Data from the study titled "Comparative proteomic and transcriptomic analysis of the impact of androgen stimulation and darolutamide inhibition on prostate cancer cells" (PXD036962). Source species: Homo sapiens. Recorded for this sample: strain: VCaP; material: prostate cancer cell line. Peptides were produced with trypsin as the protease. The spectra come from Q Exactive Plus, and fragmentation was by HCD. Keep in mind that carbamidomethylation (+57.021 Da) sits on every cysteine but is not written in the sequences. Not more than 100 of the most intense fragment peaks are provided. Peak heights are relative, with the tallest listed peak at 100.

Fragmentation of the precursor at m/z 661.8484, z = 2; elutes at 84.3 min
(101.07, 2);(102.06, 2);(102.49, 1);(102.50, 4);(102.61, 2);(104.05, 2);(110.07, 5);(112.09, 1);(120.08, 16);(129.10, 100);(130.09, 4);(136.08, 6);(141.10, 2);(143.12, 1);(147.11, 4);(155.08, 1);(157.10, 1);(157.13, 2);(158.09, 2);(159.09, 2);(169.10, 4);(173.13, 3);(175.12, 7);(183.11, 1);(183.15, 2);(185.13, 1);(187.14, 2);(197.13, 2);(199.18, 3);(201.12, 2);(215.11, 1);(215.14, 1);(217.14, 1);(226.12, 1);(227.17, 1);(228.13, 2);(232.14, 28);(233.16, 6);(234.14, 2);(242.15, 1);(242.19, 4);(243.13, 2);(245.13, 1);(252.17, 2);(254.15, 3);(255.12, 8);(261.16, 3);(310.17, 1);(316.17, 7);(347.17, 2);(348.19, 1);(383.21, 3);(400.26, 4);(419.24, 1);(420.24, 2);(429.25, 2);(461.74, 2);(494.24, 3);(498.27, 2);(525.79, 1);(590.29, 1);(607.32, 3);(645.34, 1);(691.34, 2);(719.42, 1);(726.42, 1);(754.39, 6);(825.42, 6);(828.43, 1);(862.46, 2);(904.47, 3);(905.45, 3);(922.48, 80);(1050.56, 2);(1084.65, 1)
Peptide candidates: {"(fo)-MLKPAFIFDGR": "fairly high"}
Calculated mass: 1321.6853 Da; Mass error: -2.3 ppm; Bond coverage: 9 of 10; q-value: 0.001; Protein match: UDP-glucose 6-dehydrogenase (UGDH, O60701); Location: 432-442; Neutral mass: 1321.682 Da
Matched peaks: 104.05 -> Imm-M | 112.09 -> Imm-R-NH3 | 120.08 -> Imm-F | 141.10 -> int(PA-CO) | 158.09 -> y1-NH3+ | 169.10 -> int(PA) | 175.12 -> y1+ | 215.11 -> y2-NH3+ | 232.14 -> y2+ | 233.16 -> int(FI-CO) | 242.19 -> int(LK) | 245.13 -> a2+ | 255.12 -> b2-H2O+ | 261.16 -> int(FI) | 316.17 -> int(PAF) | 347.17 -> y3+ | 383.21 -> b3-H2O+ | 429.25 -> int(PAFI) | 461.74 -> y8++ | 494.24 -> y4+ | 498.27 -> b4+ | 525.79 -> y9++ | 590.29 -> y5-NH3+ | 607.32 -> y5+ | 691.34 -> int(PAFIFD) | 754.39 -> y6+ | 825.42 -> y7+ | 904.47 -> y8-H2O+ | 905.45 -> y8-NH3+ | 922.48 -> y8+